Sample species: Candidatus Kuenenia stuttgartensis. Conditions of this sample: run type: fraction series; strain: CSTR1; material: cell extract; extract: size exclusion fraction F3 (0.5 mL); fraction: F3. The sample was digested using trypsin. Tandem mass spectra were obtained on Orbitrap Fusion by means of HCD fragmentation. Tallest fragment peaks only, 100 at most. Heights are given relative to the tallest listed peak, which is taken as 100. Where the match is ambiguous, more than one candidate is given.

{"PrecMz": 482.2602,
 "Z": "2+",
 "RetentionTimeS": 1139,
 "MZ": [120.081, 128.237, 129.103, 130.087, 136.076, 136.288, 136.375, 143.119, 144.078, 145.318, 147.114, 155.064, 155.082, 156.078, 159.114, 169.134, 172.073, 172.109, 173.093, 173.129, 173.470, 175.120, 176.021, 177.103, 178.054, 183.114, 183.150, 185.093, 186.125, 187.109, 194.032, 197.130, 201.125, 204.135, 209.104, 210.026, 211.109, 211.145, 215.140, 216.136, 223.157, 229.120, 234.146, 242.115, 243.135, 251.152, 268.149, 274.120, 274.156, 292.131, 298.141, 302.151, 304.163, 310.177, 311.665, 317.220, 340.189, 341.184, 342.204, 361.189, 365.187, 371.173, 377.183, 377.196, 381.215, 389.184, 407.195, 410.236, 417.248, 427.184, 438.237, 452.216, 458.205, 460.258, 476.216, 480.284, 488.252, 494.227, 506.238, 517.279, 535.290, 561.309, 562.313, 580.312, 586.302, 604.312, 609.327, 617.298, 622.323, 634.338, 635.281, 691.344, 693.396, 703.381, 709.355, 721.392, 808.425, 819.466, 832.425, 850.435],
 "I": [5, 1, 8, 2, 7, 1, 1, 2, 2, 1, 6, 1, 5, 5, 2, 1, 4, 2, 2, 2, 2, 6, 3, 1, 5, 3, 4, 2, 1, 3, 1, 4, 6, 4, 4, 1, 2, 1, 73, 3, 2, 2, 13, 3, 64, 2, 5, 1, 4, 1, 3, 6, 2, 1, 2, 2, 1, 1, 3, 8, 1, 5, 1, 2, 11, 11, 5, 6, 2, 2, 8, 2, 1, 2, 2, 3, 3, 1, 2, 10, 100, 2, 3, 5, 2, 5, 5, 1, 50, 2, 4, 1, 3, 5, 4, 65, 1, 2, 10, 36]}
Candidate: IEVSPGFSK
Certainty: high, 99%
PTMs: none | Monoisotopic mass: 962.5073 Da | Mass error: -1.5 ppm | Protein: Large ribosomal subunit protein bL35 (rpmI, Q1Q3Z9) | Residues: 48-56 | Species: Kuenenia stuttgartiensis | Observed mass: 962.506 Da
Identified fragments: 120.08 immonium F, 129.10 y1-H2O, 130.09 y1-NH3, 147.11 y1, 155.08 PG internal, 159.11 VS-CO internal, 185.09 SP internal, 187.11 VS internal, 201.13 EV-CO internal, 211.11 y4-NH3++, 215.14 a2, 216.14 y2-H2O, 229.12 EV internal, 234.15 y2, 242.12 SPG internal, 243.14 b2, 268.15 y5++, 274.12 GFS-H2O internal, 292.13 GFS internal, 302.15 PGF internal, 311.67 y6++, 341.18 VSPG internal, 342.20 b3, 381.22 y3, 389.18 SPGF internal, 438.24 y4, 517.28 y5-H2O, 535.29 y5, 604.31 y6-H2O, 622.32 y6, 703.38 y7-H2O, 721.39 y7, 832.43 y8-H2O, 850.44 y8